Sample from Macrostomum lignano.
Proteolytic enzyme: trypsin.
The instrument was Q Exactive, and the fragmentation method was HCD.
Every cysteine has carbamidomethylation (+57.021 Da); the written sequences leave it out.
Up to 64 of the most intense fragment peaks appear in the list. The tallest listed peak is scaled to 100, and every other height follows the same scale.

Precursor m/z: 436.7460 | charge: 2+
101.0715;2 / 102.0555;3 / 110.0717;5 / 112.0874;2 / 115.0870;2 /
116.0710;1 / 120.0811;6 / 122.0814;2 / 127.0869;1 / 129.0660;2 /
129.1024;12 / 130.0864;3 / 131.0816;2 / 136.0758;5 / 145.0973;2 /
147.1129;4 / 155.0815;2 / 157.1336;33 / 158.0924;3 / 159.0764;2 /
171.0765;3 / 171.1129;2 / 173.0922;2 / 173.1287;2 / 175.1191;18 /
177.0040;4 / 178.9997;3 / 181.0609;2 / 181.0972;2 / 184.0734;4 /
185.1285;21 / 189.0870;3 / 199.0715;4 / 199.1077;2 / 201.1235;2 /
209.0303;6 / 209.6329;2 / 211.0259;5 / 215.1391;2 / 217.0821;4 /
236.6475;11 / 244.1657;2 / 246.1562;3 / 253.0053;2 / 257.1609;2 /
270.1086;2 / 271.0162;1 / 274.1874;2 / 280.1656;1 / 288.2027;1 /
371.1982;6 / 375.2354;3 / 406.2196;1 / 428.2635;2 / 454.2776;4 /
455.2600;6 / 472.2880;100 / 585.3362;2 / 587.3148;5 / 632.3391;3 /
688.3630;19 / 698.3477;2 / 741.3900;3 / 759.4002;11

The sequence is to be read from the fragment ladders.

Charge 2+ and m/z 436.7460 put the neutral mass of the precursor at 871.477 Da.

y series read C-terminus first; origin at water plus a proton (19.018):
y1 175.1191: +156.1013 = R
y2 274.1874: +99.0683 = V
y3 375.2354: +101.0480 = T
y4 472.2880: +97.0526 = P
y5 587.3148: +115.0268 = D
y6 688.3630: +101.0482 = T
y7 759.4002: +71.0372 = A
Delta mass, final y ion to intact peptide (MH+): 113.08 = L/I

LATDPTVR, calculated mass 871.476 Da, is the peptide that was matched. The mass differences alone cannot distinguish L from I.

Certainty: 0.99
Peak identities:
112.0874	imm(R-NH3)
145.0973	internal-AT-CO
155.0815	internal-AT-H2O
157.1336	a2
158.0924	y1-NH3
171.1129	internal-PT-CO
173.0922	internal-AT
173.1287	internal-TV-CO
175.1191	y1
181.0972	internal-PT-H2O
185.1285	b2
189.0870	internal-TD-CO
199.0715	internal-TD-H2O
199.1077	internal-PT
201.1235	internal-TV
217.0821	internal-TD
236.6475	y4 2+
257.1609	y2-NH3
274.1874	y2
371.1982	y7-H2O 2+
375.2354	y3
454.2776	y4-H2O
455.2600	y4-NH3
472.2880	y4
587.3148	y5
688.3630	y6
741.3900	y7-H2O
759.4002	y7